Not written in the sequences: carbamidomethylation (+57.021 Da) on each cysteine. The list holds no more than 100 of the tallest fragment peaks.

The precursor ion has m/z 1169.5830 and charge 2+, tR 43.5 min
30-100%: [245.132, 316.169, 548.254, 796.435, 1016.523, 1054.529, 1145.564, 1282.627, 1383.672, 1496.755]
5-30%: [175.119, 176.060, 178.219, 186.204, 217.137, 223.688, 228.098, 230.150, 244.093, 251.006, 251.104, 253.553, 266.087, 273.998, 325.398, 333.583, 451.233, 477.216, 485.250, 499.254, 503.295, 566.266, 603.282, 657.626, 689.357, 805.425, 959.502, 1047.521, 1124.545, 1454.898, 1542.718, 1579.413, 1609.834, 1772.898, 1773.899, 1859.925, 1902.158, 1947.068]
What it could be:
- MLAYSYILTHEGYPTIFYR (confidence 0.99)
Calculated mass: 2337.1504 Da
Mass error: +0.5 ppm
Share of listed intensity explained: 70%
Cleavages seen: 14 of 18
Protein: Candidate alpha amylase Glycoside hydrolase family 13 (Fjoh_1948, A5FII4)
Location: 353-371
Order not fixed by the main ion series: M1-L2, P14-I16, F17-Y18
Peak labels: 175.119: y(1), 217.137: a(2), 245.132: b(2), 251.104: internal YS, 316.169: b(3), 485.250: y(3), 548.254: b(5)-H2O, 566.266: b(5), 796.435: y(6), 805.425: y(13)^2, 959.502: y(7), 1016.523: y(8), 1047.521: y(17)^2, 1145.564: y(9), 1282.627: y(10), 1383.672: y(11), 1496.755: y(12), 1542.718: b(13), 1609.834: y(13), 1772.898: y(14), 1773.899: y(14) 13C, 1859.925: y(15)

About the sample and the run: The sample derives from Flavobacterium johnsoniae UW101. Sample conditions: strain: UW101; extract: SDS-PAGE gel bands, trypsin digest. Protease for the digest: trypsin. Acquisition was done on Orbitrap Fusion Lumos.